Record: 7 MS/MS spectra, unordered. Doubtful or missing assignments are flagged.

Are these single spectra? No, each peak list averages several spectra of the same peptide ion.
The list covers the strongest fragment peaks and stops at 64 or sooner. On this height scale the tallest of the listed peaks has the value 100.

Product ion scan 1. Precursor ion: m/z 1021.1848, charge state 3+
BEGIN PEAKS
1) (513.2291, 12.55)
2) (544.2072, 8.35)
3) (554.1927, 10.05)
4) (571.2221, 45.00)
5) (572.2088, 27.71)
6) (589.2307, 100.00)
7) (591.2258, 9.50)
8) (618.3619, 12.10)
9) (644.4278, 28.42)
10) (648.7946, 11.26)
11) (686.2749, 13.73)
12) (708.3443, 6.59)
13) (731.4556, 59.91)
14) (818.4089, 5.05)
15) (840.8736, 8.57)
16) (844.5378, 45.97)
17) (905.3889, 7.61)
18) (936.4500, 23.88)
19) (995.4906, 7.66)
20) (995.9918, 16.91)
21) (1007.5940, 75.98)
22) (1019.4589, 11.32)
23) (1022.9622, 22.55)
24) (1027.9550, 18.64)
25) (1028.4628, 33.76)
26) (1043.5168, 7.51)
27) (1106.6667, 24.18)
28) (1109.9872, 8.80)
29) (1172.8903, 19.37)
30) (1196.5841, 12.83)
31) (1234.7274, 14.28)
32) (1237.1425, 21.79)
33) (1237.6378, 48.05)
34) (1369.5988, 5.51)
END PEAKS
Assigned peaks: 644.4278 -> y6, 731.4556 -> y7 +S, 844.5378 -> y8 +I, 1007.5940 -> y9 +Y, 1106.6667 -> y10 +V, 1234.7274 -> y11 +Q, 1237.1425 -> y23^2+, 589.2307 -> b7, 686.2749 -> b8 +P, 818.4089 -> y15-NH3^2+, 571.2221 -> b7-H2O, 572.2088 -> b7-NH3, 1237.6378 -> y23^2+ isotope
Leading candidate: GASGMGQPPTDSPLLDSSEQVYISSLALLK (highly likely)
Explained intensity: 65%
Order not fixed by the main ion series: G1-Q7, P9-E19, S25-K30

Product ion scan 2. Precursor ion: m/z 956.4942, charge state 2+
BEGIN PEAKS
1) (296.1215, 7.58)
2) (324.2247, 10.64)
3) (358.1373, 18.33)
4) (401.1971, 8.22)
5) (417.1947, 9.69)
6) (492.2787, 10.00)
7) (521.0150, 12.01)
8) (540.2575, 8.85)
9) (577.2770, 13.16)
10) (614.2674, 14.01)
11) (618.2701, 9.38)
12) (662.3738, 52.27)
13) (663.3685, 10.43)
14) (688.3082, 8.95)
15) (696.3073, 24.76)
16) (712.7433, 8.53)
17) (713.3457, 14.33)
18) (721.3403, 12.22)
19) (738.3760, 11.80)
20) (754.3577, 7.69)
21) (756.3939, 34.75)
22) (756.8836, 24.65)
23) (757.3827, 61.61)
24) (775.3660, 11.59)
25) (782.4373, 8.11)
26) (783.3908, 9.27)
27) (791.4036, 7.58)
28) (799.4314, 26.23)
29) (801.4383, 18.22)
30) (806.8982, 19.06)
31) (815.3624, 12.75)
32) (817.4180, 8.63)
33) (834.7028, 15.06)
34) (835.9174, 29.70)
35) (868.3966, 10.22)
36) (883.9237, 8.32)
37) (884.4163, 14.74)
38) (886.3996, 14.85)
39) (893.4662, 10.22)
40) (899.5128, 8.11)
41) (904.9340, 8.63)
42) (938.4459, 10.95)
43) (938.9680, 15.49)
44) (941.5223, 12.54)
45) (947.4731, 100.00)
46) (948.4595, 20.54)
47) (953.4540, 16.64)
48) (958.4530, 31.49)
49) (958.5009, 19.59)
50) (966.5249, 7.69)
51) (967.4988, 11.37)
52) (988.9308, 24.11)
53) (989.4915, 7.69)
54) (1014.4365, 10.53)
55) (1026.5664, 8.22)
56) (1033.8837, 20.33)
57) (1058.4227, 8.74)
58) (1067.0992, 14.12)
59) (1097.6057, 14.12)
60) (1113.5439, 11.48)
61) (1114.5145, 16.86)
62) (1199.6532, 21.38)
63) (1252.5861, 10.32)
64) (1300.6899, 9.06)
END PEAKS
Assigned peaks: 662.3738 -> y6, 799.4314 -> y7 +H, 1026.5664 -> y9 +QV, 1097.6057 -> y10 +A, 756.3939 -> y14^2+, 806.8982 -> y15^2+ +T, 401.1971 -> b4, 815.3624 -> b8, 886.3996 -> b9 +A, 1014.4365 -> b10 +Q, 1113.5439 -> b11 +V, 782.4373 -> y7-NH3, 696.3073 -> b7-H2O, 868.3966 -> b9-H2O, 947.4731 -> p-H2O^2+, 614.2674 -> internal PDTTAQ, 663.3685 -> y6 isotope, 756.8836 -> y14^2+ isotope
Leading candidate: ELGTPDTTAQVHPGLFTK (highly likely)
Explained intensity: 38%
Order not fixed by the main ion series: E1-G3, P5-T8, P13-K18

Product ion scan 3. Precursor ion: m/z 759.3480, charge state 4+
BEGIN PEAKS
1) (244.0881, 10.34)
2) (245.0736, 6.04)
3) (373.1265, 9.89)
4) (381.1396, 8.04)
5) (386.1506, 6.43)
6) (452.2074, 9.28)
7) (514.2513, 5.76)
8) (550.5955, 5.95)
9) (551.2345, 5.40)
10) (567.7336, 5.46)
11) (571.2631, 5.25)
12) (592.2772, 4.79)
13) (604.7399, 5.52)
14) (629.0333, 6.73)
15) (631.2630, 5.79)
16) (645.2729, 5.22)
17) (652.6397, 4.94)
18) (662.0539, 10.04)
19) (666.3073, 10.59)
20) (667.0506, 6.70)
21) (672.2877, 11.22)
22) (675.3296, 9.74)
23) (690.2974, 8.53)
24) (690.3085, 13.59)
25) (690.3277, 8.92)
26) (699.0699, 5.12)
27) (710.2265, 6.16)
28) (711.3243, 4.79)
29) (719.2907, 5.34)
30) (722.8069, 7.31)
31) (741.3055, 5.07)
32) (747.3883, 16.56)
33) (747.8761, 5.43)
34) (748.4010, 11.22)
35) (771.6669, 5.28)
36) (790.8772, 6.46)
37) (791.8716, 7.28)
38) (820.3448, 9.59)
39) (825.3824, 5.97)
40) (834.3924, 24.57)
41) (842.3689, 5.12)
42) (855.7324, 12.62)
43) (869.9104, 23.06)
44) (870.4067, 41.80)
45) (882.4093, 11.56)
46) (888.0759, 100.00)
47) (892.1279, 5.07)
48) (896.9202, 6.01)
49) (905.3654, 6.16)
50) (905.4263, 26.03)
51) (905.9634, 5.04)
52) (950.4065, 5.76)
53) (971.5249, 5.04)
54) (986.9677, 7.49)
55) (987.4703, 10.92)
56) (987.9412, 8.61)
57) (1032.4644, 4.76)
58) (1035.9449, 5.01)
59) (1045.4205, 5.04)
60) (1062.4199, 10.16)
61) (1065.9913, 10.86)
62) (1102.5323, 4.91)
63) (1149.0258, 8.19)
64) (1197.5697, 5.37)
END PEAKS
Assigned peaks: 747.3883 -> y7, 790.8772 -> y14^2+, 834.3924 -> y15^2+ +S, 869.9104 -> y16^2+ +A, 905.4263 -> y17^2+ +A, 986.9677 -> y18^2+ +Y, 1065.9913 -> y20^2+ +GT, 855.7324 -> y24^3+, 888.0759 -> y25^3+ +P, 244.0881 -> b3 +GAD, 373.1265 -> b4 +E, 741.3055 -> b8, 1062.4199 -> b11 +YGT, 825.3824 -> y15-H2O^2+, 896.9202 -> y17-NH3^2+, 1045.4205 -> b11-NH3, 245.0736 -> internal DE, 514.2513 -> internal PGPYV, 748.4010 -> y7 isotope, 870.4067 -> y16^2+ isotope, 987.4703 -> y18^2+ isotope
Leading candidate: GADEPN[+0.9840]GVYGTYAASSELEHHTPGPYVSK (highly likely)
Explained intensity: 55%
Order not fixed by the main ion series: G1-D3, N6-V8, G10-T11, S16-T22, P23-K29

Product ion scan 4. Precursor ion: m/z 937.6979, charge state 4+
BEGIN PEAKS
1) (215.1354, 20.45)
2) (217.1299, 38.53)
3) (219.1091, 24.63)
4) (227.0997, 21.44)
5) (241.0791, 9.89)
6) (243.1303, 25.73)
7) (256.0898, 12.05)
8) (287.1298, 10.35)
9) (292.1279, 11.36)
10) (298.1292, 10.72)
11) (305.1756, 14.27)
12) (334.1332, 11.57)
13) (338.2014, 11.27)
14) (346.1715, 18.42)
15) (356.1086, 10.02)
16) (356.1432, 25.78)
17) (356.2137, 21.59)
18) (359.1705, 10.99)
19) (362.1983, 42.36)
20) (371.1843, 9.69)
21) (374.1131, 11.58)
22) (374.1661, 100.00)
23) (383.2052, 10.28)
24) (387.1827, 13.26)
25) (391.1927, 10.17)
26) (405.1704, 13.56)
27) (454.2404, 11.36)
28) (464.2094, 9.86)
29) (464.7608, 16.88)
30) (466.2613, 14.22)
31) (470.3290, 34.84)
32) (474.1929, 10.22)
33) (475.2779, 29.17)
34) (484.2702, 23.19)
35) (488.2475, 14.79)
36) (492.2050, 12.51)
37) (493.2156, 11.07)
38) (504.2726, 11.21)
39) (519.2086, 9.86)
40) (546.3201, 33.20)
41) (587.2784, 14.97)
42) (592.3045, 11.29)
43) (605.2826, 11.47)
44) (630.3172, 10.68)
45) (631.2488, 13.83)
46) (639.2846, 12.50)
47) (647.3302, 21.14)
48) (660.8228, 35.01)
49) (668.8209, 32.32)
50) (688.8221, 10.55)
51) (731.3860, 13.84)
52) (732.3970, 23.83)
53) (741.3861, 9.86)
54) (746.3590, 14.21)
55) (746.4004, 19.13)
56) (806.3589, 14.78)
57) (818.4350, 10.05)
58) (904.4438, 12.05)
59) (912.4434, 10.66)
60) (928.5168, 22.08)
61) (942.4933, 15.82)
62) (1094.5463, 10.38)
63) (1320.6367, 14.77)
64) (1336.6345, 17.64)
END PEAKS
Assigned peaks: 470.3290 -> y4, 818.4350 -> y7 +SNM[+15.9949], 1336.6345 -> y11, 668.8209 -> y11^2+, 243.1303 -> b2 +EL, 356.2137 -> b3 +L, 484.2702 -> b4 +Q, 647.3302 -> b5 +Y, 746.4004 -> b6 +V, 338.2014 -> b3-H2O, 466.2613 -> b4-H2O, 630.3172 -> b5-NH3, 215.1354 -> a2, 356.1086 -> internal EED-H2O, 356.1432 -> internal PEE, 374.1131 -> internal EED, 374.1661 -> internal PFE, 387.1827 -> internal GTVE, 391.1927 -> internal QYV, 504.2726 -> internal LQYV, 519.2086 -> internal PEEY
Leading candidate: ELLQYVGTVEEDMVDGFPFEIPEEYSNM[+15.9949]PLLK (more likely than not); alternatively ELLQYVGTVEEDM[+15.9949]VDGFPFEIPEEYSNMPLLK (less likely)

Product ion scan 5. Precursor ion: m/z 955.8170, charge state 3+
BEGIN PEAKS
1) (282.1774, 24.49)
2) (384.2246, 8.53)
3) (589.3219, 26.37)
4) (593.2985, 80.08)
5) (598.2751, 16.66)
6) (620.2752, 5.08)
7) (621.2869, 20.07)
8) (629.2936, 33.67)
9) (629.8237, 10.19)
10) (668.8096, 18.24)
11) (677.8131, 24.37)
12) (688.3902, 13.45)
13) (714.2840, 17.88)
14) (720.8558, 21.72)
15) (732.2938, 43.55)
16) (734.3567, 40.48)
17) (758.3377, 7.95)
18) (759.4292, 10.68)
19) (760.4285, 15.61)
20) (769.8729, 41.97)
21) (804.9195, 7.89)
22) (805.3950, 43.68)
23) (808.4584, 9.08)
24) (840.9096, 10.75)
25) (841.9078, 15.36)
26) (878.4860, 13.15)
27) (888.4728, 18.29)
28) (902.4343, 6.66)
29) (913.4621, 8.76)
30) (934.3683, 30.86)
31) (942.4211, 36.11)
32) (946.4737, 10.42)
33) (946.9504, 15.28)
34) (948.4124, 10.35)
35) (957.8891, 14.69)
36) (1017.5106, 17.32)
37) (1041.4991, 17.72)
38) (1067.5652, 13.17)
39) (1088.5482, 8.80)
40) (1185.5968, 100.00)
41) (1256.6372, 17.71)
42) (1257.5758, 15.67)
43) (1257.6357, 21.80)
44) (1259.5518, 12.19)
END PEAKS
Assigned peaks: 589.3219 -> y5, 688.3902 -> y6 +V, 759.4292 -> y7 +A, 888.4728 -> y8 +E, 1017.5106 -> y9 +E, 1088.5482 -> y10 +A, 1185.5968 -> y11 +P, 593.2985 -> y11^2+, 1256.6372 -> y12 +A, 804.9195 -> y16^2+, 1067.5652 -> y21^2+, 732.2938 -> b7, 942.4211 -> b9 +PI, 1041.4991 -> b10 +V, 1257.5758 -> b12 +DT, 714.2840 -> b7-H2O, 282.1774 -> internal PIA, 1257.6357 -> y12 isotope
Leading candidate: EITEN[+0.9840]GSPIVDTPIAAAPAEEAVTNLNK (highly likely)
Explained intensity: 51%
Order not fixed by the main ion series: E1-S7, P8-I9, D11-T12, P13-A16, T24-K28

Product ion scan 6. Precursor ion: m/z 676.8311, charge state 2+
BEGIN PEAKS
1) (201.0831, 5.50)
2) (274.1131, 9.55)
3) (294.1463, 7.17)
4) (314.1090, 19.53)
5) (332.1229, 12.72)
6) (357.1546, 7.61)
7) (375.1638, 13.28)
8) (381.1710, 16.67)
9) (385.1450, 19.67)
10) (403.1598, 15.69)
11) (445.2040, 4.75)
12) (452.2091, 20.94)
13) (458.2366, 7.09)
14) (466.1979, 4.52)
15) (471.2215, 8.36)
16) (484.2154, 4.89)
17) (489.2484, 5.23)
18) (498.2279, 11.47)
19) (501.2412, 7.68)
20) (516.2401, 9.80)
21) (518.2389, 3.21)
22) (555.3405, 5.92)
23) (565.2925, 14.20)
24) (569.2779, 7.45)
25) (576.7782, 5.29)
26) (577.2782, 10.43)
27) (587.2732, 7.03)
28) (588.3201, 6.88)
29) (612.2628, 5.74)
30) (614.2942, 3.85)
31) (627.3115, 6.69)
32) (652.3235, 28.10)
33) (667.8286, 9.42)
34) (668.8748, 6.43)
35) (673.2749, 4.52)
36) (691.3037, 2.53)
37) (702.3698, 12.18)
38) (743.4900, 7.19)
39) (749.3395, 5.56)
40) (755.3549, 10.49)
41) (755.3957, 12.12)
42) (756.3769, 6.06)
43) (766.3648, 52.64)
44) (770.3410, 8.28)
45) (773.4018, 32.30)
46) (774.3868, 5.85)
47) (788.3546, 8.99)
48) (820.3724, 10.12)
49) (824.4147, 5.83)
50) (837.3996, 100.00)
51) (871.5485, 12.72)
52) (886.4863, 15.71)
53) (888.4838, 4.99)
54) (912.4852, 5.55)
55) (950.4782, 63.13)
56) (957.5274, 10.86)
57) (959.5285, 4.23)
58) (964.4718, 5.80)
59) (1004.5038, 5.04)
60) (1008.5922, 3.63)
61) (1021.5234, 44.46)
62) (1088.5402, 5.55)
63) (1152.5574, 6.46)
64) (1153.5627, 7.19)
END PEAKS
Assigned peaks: 294.1463 -> y2 +M[+15.9949]K, 381.1710 -> y3 +S, 452.2091 -> y4 +A, 565.2925 -> y5 +I, 652.3235 -> y6 +S, 766.3648 -> y7 +N, 837.3996 -> y8 +A, 950.4782 -> y9 +L, 1021.5234 -> y10 +A, 1152.5574 -> y11 +M, 576.7782 -> y11^2+, 201.0831 -> b2 +EA, 332.1229 -> b3 +M, 403.1598 -> b4 +A, 516.2401 -> b5 +L, 587.2732 -> b6 +A, 788.3546 -> b8 +NS, 588.3201 -> y6-CH4SO, 702.3698 -> y7-CH4SO, 749.3395 -> y7-NH3, 375.1638 -> y7-NH3^2+, 773.4018 -> y8-CH4SO, 820.3724 -> y8-NH3, 886.4863 -> y9-CH4SO, 957.5274 -> y10-CH4SO, 1004.5038 -> y10-NH3, 314.1090 -> b3-H2O, 385.1450 -> b4-H2O, 498.2279 -> b5-H2O, 569.2779 -> b6-H2O, 770.3410 -> b8-H2O, 667.8286 -> p-H2O^2+, 274.1131 -> internal AMA, 1153.5627 -> y11 isotope
Leading candidate: EAMALANSIASM[+15.9949]K (almost certain)
Explained intensity: 77%
Order not fixed by the main ion series: E1-A2, M12-K13

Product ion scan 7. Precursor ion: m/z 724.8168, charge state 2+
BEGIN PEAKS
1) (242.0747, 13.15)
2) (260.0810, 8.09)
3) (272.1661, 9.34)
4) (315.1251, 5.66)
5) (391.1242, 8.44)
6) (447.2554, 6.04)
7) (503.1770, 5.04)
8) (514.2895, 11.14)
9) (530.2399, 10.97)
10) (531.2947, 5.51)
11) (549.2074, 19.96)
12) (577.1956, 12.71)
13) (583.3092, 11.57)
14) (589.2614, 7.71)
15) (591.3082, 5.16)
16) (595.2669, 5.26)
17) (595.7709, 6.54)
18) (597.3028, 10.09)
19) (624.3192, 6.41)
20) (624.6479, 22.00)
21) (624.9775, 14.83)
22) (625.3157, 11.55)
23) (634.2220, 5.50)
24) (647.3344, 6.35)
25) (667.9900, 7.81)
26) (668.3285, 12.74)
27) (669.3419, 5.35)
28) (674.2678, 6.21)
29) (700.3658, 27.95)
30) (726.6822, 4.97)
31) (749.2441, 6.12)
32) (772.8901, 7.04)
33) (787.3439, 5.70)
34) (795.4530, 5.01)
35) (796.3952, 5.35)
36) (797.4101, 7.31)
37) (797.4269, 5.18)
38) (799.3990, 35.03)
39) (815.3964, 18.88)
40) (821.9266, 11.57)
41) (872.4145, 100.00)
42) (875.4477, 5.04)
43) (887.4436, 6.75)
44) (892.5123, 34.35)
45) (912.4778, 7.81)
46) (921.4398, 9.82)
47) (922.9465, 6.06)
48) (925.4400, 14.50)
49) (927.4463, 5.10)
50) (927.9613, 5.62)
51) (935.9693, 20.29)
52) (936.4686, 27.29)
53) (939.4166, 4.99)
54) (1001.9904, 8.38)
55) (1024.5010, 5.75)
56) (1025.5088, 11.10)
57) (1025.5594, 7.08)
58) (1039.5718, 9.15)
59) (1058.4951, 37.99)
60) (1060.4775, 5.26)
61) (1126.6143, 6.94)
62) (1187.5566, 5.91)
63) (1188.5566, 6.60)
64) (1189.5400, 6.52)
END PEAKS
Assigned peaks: 272.1661 -> y2 +PR, 514.2895 -> y4 +EL, 700.3658 -> y5 +W, 815.3964 -> y6 +D, 872.4145 -> y7 +G, 1058.4951 -> y8 +W, 1189.5400 -> y9 +M, 595.2669 -> y9^2+, 260.0810 -> b3 +GSD, 391.1242 -> b4 +M, 577.1956 -> b5 +W, 634.2220 -> b6 +G, 749.2441 -> b7 +D, 242.0747 -> b3-H2O, 549.2074 -> a5, 595.7709 -> y9^2+ isotope
Leading candidate: GSDMWGDWELPR (almost certain)
Explained intensity: 39%
Order not fixed by the main ion series: G1-D3, E9-L10, P11-R12

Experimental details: The sample analysed here came from Zea mays. Fragmented by CID.